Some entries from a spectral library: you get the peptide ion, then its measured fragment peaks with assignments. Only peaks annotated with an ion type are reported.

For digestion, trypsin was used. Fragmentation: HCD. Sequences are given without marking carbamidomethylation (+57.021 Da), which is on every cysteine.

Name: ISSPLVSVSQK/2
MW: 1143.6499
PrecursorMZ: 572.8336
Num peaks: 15
129.102 100 y1-H2O+
130.086 31 y1-NH3+
147.113 59 y1+
173.128 33 a2+
183.113 30 b2-H2O+
201.123 62 b2+
270.144 19 b3-H2O+
362.204 13 y3+
429.257 27 y8++
463.769 25 y9-H2O++
548.304 36 y5+
647.371 43 y6+
857.514 36 y8+
944.540 28 y9+
1031.568 30 y10+
Match probability: 99%

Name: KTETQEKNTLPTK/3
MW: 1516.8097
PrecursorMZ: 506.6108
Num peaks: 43
129.102 100 y1-H2O+
130.086 17 y1-NH3+
147.113 31 y1+
171.113 3 int(PT-CO)
199.108 8 int(PT)
203.103 4 int(TE-CO)
212.139 3 b2-H2O+
213.124 3 b2-NH3+
216.097 2 int(NT)
230.114 2 int(TQ)
230.150 3 b2+
231.098 7 int(TE)
240.134 10 int(EK-H2O)
248.161 12 y2+
258.110 2 int(QE)
258.145 3 int(EK)
327.202 10 y3-H2O+
345.213 67 y3+
359.153 2 int(ETQ)
401.244 4 y7++
458.299 7 y4+
460.239 3 b4+
500.606 14 precursor-H2O+++
500.935 58 precursor-NH3+++
521.281 3 y9-NH3++
522.254 4 b9-NH3++
530.768 3 b9++
559.345 10 y5+
570.290 3 b5-H2O+
578.308 3 b10-H2O++
580.322 17 y10++
587.314 4 b10++
635.832 10 b11++
644.840 11 y11++
673.388 25 y6+
677.844 4 b12-NH3++
686.365 13 b12++
686.850 10 y12-NH3++
695.364 60 y12++
717.339 8 b6+
801.481 9 y7+
845.433 4 b7+
930.522 9 y8+
Match probability: 99%